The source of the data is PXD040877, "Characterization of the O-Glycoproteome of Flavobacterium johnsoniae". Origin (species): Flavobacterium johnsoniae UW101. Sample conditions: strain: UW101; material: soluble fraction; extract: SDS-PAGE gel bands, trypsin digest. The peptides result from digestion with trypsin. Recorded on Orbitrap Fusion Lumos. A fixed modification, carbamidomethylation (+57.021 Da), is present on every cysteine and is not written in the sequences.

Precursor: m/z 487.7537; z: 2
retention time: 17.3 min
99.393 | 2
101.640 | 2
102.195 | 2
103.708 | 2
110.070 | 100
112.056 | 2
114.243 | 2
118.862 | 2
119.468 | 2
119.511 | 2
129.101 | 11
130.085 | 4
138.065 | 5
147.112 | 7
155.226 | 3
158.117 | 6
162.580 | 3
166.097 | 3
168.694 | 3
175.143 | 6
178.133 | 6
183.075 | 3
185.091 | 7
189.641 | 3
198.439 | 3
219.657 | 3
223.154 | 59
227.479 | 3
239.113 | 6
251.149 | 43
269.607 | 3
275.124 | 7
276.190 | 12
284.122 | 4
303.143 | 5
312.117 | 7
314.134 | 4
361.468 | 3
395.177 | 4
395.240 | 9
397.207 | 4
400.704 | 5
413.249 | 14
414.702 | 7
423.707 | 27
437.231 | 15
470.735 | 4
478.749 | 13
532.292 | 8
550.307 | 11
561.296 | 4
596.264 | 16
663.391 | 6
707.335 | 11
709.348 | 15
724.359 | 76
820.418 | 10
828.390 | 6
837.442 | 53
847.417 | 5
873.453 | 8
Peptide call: HLYREEK (probable)
Elemental formula: C43H67N13O13; Matched intensity: 59%; Source protein: NADH-quinone oxidoreductase subunit I (nuoI, A5FKJ9); Order not fixed by the main ion series: R4-E6
Fragment matches:
| m/z | ion |
|---|---|
| 110.070 | immonium H |
| 129.101 | y1-H2O |
| 130.085 | y1-NH3 |
| 147.112 | y1 |
| 223.154 | a2 |
| 251.149 | b2 |
| 414.702 | b6++ |
| 478.749 | p-H2O++ |
| 561.296 | y4 |
| 707.335 | y5-NH3 |
| 724.359 | y5 |
| 820.418 | y6-NH3 |
| 828.390 | b6 |
| 837.442 | y6 |